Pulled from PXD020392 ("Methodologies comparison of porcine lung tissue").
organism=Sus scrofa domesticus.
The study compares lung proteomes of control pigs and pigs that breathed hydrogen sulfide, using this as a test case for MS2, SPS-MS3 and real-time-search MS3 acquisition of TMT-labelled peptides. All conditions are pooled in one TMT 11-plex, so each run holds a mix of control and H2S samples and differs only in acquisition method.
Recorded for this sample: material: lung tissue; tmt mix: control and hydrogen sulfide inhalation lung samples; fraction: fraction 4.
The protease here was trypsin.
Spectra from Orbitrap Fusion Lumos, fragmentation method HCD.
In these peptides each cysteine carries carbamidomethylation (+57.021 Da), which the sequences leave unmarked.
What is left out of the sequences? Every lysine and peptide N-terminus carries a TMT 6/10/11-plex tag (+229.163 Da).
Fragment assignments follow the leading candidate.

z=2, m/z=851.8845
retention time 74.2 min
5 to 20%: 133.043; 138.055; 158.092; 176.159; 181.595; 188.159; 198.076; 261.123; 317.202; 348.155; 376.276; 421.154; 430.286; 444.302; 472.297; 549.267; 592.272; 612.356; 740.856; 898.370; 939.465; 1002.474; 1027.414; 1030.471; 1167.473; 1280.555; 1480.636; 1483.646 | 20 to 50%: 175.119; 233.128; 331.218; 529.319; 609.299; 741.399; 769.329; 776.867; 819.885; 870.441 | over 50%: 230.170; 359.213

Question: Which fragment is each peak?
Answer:
230.170  intact tag
359.213  b(1)
331.218  a(1)
609.299  y(5)
769.329  y(6)
175.119  y(1)
819.885  p-CH4SO++
741.399  b(5)-CH4SO
870.441  b(6)-CH4SO
529.319  b(3)
472.297  b(2)
444.302  a(2)
1280.555  y(11)-CH4SO
612.356  b(4)-CH4SO
1167.473  y(10)-CH4SO
1030.471  b(7)-CH4SO
592.272  y(5)-NH3
898.370  y(7)
1027.414  y(8)
158.092  y(1)-NH3
421.154  internal-CPY
348.155  internal-PYS
133.043  immonium C(cam)

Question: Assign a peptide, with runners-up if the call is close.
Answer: ELGM(+15.99)EECPYSSR (confidence 0.99)

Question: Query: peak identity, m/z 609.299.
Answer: You are looking at y(5) at m/z 609.299, which corresponds to the last 5 residues (PYSSR), charge 1+.